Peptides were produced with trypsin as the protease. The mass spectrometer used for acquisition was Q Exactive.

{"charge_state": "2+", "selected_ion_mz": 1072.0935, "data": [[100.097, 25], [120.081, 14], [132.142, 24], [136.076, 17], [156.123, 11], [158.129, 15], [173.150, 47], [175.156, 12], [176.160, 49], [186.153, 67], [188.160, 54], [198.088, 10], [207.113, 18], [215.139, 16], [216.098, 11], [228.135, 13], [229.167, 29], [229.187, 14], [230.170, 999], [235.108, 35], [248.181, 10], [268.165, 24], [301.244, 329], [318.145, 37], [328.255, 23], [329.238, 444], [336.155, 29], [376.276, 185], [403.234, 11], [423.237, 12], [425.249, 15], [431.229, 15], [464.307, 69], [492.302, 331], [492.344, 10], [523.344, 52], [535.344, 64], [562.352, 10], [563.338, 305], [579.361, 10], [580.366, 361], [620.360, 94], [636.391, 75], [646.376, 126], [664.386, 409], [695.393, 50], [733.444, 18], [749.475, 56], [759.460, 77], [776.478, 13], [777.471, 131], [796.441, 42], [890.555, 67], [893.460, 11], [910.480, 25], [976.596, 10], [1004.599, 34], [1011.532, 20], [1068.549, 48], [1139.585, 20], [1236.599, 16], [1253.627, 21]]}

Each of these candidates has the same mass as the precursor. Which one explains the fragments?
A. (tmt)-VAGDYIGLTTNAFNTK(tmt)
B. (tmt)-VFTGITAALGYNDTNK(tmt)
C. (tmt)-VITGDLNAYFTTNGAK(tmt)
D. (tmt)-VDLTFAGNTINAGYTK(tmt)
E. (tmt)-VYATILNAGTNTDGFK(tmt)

(tmt)-VYATILNAGTNTDGFK(tmt) (E). The b and y ion matches total 2 for A, 2 for B, 2 for C, 2 for D and 17 for E.

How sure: 0.99
Assigned peaks: 230.170: intact tag, 329.238: b(1), 664.386: b(4), 580.366: y(3), 492.302: b(2), 301.244: a(1), 563.338: b(3), 376.276: y(1), 777.471: b(5), 646.376: b(4)-H2O, 759.460: b(5)-H2O, 636.391: a(4), 464.307: a(2), 890.555: b(6), 535.344: a(3), 749.475: a(5), 523.344: y(2), 695.393: y(4), 1068.549: y(8), 796.441: y(5), 318.145: int(YAT-H2O), 235.108: int(YA), 1004.599: b(7), 336.155: int(YAT), 910.480: y(6), 1253.627: y(10), 1011.532: y(7), 1139.585: y(9), 207.113: int(YA-CO), 136.076: imm. Y, 215.139: int(TI), 1236.599: y(10)-NH3, 120.081: imm. F, 228.135: int(LN), 216.098: int(TN), 893.460: y(6)-NH3, 976.596: a(7), 198.088: int(TN-H2O), 562.352: y(3)-H2O